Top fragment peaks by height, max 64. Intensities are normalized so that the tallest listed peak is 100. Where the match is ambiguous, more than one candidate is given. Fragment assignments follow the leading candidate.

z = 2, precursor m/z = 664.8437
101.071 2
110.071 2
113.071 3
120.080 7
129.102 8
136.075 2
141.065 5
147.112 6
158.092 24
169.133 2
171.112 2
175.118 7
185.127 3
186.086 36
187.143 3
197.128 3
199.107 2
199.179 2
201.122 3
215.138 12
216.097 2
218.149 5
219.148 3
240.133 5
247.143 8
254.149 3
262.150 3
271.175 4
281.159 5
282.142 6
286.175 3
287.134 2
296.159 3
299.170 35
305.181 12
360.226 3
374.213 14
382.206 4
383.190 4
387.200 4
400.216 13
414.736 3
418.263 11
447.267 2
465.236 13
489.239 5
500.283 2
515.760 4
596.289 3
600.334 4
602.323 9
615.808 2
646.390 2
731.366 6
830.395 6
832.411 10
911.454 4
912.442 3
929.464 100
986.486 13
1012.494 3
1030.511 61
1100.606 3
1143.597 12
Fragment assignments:
175.118  y1+
374.213  y3+
489.239  y4+
602.323  y5+
731.366  y6+
832.411  y7+
929.464  y8+
465.236  y8++
1030.511  y9+
515.760  y9++
1143.597  y10+
186.086  b2+
299.170  b3+
400.216  b4+
911.454  y8-H2O+
912.442  y8-NH3+
1012.494  y9-H2O+
281.159  b3-H2O+
282.142  b3-NH3+
382.206  b4-H2O+
383.190  b4-NH3+
158.092  a2+
271.175  a3+
171.112  int TP-CO
185.127  int AI
187.143  int IT-CO
197.128  int IT-H2O
199.107  int TP
215.138  int IT
286.175  int AIT
101.071  immonium Q
Peptide: NAITPTEIDAQR 99%
Elemental formula: C55H93N17O21
Explained intensity: 75%
Cleavages seen: 9 of 11
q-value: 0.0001
Source protein: Uncharacterized protein (VC_0913, Q9KTI9)
Position in protein: 123-134
Organism: Vibrio cholerae
Precursor neutral mass: 1327.673 Da

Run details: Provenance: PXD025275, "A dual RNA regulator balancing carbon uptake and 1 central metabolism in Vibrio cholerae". Sample from Vibrio cholerae O1 biovar El Tor str. N16961. Experimental condition: material: cell lysate immunoprecipitate; genotype: wild type with SPA-tagged vcdP over-expression plasmid; treatment: anti-FLAG pull-down; medium: LB; time: mid-log phase. Peptides were produced with trypsin as the protease. Acquisition details: instrument Q Exactive Plus, fragmentation HCD.